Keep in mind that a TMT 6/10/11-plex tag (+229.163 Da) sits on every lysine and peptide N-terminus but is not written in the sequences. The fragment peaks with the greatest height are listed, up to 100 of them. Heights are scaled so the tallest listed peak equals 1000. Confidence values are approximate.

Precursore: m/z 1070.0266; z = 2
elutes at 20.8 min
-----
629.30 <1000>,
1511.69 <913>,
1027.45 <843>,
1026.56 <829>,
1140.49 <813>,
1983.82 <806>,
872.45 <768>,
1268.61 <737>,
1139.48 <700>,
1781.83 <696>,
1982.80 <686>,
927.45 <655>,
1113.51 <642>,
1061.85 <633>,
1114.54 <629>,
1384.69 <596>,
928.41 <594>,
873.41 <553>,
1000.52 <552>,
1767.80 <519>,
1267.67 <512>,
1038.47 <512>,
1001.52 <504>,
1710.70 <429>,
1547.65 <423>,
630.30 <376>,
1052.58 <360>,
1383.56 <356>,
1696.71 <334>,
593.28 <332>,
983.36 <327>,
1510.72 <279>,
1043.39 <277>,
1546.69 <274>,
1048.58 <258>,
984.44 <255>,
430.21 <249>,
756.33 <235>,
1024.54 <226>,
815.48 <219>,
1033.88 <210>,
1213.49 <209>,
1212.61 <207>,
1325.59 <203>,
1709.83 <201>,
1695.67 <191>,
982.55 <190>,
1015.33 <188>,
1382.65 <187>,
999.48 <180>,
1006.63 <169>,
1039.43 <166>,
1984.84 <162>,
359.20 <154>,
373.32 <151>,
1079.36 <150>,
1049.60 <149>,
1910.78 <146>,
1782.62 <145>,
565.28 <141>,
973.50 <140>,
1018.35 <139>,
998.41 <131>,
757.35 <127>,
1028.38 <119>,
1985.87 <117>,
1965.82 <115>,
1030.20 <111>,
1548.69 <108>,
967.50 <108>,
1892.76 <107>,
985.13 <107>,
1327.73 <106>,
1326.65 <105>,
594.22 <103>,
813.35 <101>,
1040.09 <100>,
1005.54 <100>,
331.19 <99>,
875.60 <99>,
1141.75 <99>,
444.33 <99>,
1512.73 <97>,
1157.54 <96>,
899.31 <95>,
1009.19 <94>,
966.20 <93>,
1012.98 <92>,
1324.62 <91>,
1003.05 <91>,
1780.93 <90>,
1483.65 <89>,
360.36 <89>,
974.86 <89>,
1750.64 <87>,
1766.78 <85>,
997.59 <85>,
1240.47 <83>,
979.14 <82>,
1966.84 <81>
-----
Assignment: EAYM[+31.9898]GNVLQGGEGQAPTR (highly likely)
Modified residues: dioxidation on M4; Monoisotopic mass: 2138.0265 Da; Error: +5.7 ppm; Matched intensity: 40%; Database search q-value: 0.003; Species: Homo sapiens; Measured neutral mass: 2138.039 Da; Stretches of unproven order: G11-E12, G13-Q14, P16-R18
Peak assignments: 373.32 y3 +PTR | 444.33 y4 +A | 629.30 y6 +GQ | 815.48 y8 +GE | 872.45 y9 +G | 1000.52 y10 +Q | 1113.51 y11 +L | 1212.61 y12 +V | 1383.56 y14 +GN | 1546.69 y15 +M[+31.9898] | 1709.83 y16 +Y | 1780.93 y17 +A | 359.20 b1 +E | 430.21 b2 +A | 593.28 b3 +Y | 756.33 b4 +M[+31.9898] | 813.35 b5 +G | 927.45 b6 +N | 1026.56 b7 +V | 1139.48 b8 +L | 1267.67 b9 +Q | 1324.62 b10 +G | 1510.72 b12 +GE | 1695.67 b14 +GQ | 1766.78 b15 +A | 982.55 y10-H2O | 331.19 a1 | 565.28 a3 | 998.41 a7 | 1061.85 prec-NH3++ | 594.22 b3 13C | 630.30 y6 13C | 757.35 b4 13C | 873.41 y9 13C

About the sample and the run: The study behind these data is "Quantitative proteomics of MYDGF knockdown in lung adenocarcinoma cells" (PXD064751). Biological source: Homo sapiens. The digest was prepared with trypsin. Tandem mass spectra were obtained on Orbitrap Fusion Lumos by means of CID fragmentation. Fragments were measured at unit resolution, so match them within 0.5 m/z.